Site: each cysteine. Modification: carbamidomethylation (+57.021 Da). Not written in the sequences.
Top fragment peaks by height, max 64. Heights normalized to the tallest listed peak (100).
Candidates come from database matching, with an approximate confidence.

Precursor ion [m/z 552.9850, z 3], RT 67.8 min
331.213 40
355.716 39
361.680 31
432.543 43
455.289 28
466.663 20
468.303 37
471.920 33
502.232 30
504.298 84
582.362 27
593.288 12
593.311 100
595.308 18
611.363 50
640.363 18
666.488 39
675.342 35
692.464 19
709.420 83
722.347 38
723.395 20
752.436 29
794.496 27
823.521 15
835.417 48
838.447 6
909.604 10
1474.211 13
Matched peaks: y_3 = 331.21, y_5 = 593.31, y_6 = 722.35, y_6++ = 361.68, y_7 = 835.42, b_7 = 709.42, b_9++ = 468.30, int. VLLE = 455.29
Top hit: VLKPGDVLLEFDGVR
Confidence in the match: highly likely, 90%
Modified residues: none
Formula: C76H125N19O22
Calculated mass: 1655.9247 Da
Mass error: +5.1 ppm
Matched intensity: 41%
Bonds covered: 5 of 14
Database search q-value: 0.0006
Protein: Protease Do-like PDZ domain-containing protein (CHLRE_01g013300v5, A0A2K3E5K4)
Location: 495-509
Organism: Chlamydomonas reinhardtii
Measured neutral mass: 1655.933 Da

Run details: Sample origin: Chlamydomonas reinhardtii. Sample conditions: material: purified mitochondria; extract: immunoprecipitation eluate. Proteins were proteolysed with trypsin. Instrument | Q Exactive.